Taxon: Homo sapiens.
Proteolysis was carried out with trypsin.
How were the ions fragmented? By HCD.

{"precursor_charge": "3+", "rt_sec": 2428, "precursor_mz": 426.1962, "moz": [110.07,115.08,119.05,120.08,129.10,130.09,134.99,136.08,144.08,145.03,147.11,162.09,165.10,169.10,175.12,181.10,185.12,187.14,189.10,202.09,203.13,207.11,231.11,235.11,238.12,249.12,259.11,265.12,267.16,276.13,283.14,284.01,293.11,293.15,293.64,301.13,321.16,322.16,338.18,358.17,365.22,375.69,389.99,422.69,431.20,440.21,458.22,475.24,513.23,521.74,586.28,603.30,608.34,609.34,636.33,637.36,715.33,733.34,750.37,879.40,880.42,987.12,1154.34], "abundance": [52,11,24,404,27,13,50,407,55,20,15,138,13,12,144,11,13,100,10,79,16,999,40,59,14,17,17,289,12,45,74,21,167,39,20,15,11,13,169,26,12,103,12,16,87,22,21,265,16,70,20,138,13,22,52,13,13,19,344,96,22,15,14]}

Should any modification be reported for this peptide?
Yes; deamidation on Q4.

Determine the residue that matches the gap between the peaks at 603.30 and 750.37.
The gap amounts to 147.07; the matching residue is phenylalanine (F) at residue mass 147.07.

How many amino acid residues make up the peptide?
The peptide has 9 residues.

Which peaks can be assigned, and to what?
  110.07 H immonium
  120.08 F immonium
  136.08 Y immonium
  175.12 y1
  207.11 a2
  235.11 b2
  238.12 y3 2+
  265.12 int. YQ[Deamidated]-CO
  276.13 int. FQ
  293.11 int. YQ[Deamidated]
  293.64 y4-NH3 2+
  301.13 int. HY
  321.16 y2-NH3
  338.18 y2
  375.69 y5 2+
  440.21 y6 2+
  458.22 y3-NH3
  475.24 y3
  513.23 y7-NH3 2+
  521.74 y7 2+
  586.28 y4-NH3
  603.30 y4
  733.34 y5-NH3
  750.37 y5
  879.40 y6

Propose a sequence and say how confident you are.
{"SFYQ[Deamidated]FQHYR": 0.99}

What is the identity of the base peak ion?
Assignment for m/z 207.11: a2, i.e. the first 2 residues (SF), charge 1+, minus CO.

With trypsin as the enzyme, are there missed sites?
No site was missed.

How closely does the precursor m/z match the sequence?
The computed m/z is 426.1964; the error is therefore -0.4 ppm.